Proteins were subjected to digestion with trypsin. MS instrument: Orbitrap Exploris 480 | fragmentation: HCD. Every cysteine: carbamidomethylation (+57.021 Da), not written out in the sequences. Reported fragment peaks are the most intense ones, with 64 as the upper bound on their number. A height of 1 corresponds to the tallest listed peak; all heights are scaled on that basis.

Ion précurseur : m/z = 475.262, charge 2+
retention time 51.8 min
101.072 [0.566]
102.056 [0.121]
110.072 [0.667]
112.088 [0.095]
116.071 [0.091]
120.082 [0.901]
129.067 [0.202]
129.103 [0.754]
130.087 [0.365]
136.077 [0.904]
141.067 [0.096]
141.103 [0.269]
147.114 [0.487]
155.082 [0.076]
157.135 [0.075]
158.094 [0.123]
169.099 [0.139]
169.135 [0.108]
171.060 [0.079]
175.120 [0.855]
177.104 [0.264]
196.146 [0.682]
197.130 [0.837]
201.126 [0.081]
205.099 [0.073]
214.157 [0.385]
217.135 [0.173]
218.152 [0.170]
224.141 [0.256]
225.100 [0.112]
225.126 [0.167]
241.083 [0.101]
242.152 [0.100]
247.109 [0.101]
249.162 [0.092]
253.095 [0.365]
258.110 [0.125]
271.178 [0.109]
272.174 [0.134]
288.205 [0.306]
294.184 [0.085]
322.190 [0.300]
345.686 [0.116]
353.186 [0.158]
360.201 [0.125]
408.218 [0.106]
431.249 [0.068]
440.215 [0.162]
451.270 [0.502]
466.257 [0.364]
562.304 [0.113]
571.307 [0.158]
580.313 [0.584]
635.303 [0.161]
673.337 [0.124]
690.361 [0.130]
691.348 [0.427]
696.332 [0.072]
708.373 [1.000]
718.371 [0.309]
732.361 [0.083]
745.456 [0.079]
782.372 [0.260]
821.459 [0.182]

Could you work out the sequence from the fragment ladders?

In neutral form, the 2+ precursor at m/z 475.262 has a mass of 948.509 Da.

Reading the y ions from the C-terminus, with water plus a proton (19.018) as the start:
y1 175.120: +156.102 = R
y2 288.205: +113.085 = L/I
y3 451.270: +163.065 = Y
y4 580.313: +129.043 = E
y5 708.373: +128.060 = Q
y6 821.459: +113.086 = L/I
Subtract the last y ion from the whole peptide (MH+): 128.06 = Q

The assignment is QLQEYIR, and calculation gives its mass as 948.503 Da. Caveat: nothing in these steps tells L from I.

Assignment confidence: 99%
Assignments:
a1	101.072
imm E	102.056
imm R-NH3	112.088
imm Y	136.077
y1-NH3	158.094
y1	175.120
a2	214.157
b2-H2O	224.141
b2-NH3	225.126
b2	242.152
int(QE)	258.110
y2-NH3	271.178
y2	288.205
y5-H2O++	345.686
b3-NH3	353.186
y3	451.270
p-H2O++	466.257
y4-H2O	562.304
y4	580.313
y5-H2O	690.361
y5-NH3	691.348
y5	708.373
y6	821.459